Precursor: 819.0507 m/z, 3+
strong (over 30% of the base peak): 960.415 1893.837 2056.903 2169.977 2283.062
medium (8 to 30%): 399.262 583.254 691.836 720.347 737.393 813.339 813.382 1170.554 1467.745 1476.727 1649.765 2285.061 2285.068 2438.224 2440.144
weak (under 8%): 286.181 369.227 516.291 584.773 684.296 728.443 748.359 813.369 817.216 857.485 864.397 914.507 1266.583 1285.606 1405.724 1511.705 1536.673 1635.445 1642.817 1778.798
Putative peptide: ATLLYDEIDHNPLFETFC(cam)EK, probability 0.99
Formula: C111H163N25O36S | Theoretical neutral mass: 2454.1413 Da | Protein match: Phosphoserine aminotransferase (serC, A0A3M7LCU4) | Protein positions: 269-288 | Organism: Chryseobacterium nematophagum
Fragment assignments: {"b(3)": 286.181, "b(4)": 399.262, "y(4)": 583.254, "y(5)": 684.296, "b(12)²⁺": 691.836, "y(6)": 813.339, "parent-NH3³⁺": 813.382, "y(7)": 960.415, "y(9)": 1170.554, "y(10)-H2O": 1266.583, "b(11)": 1285.606, "y(12)": 1536.673, "b(14)": 1642.817, "y(13)": 1649.765, "y(14)": 1778.798, "y(15)": 1893.837, "y(16)": 2056.903, "y(17)": 2169.977, "y(18)": 2283.062}

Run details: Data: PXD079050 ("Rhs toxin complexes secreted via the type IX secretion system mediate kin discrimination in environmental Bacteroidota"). Material from Chryseobacterium nematophagum was analysed. Sample conditions: material: culture supernatant (secreted proteins); time: overnight culture; extract: TCA precipitation. Digestion protease: trypsin. These spectra were measured on timsTOF HT.